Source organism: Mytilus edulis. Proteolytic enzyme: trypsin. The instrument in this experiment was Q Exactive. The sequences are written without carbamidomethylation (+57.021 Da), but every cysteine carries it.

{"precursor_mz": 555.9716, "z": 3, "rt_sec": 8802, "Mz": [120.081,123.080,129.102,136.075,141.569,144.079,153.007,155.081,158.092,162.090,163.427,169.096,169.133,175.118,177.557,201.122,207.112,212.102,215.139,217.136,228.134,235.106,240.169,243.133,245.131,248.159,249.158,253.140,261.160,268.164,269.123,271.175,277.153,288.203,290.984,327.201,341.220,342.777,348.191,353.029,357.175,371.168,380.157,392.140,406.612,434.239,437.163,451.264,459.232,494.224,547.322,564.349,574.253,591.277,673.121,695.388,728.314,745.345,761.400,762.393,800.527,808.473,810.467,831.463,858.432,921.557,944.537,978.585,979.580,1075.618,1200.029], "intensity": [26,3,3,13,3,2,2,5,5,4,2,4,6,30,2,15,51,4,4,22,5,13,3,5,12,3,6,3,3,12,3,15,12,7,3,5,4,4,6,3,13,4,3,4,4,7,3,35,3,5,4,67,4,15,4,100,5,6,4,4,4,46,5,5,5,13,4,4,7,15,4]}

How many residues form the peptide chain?
It contains 14 residues.

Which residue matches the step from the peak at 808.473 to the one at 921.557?
Observed 113.084, residue mass 113.084, matched to leucine or isoleucine (L/I).

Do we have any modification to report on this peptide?
No, none.

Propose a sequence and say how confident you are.
SFLENPGLIMLYLR
Confidence: firm, 99%

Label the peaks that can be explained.
y5 (695.388), y4 (564.349), a2 (207.112), y6 (808.473), y3 (451.264), y1 (175.118), immonium F (120.081), internal-IM-28 (217.136), b5 (591.277), y2-17 (271.175), y9 (1075.618), y7 (921.557), b2 (235.106), internal-LEN (357.175), immonium Y (136.075), internal-IM (245.131), internal-PGL (268.164), internal-LY (277.153), y3-17 (434.239), y2 (288.203), internal-LY-28 (249.158), b7 (745.345), b3 (348.191), internal-PG (155.081), b8 (858.432), b7-17 (728.314), internal-LE (243.133), y1-17 (158.092), internal-NP (212.102), y8 (978.585), internal-LE-28 (215.139), b5-17 (574.253), y4-17 (547.322), internal-NPG (269.123), internal-FL (261.160)

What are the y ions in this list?
y1, y2, y3, y4, y5, y6, y7, y8 and y9.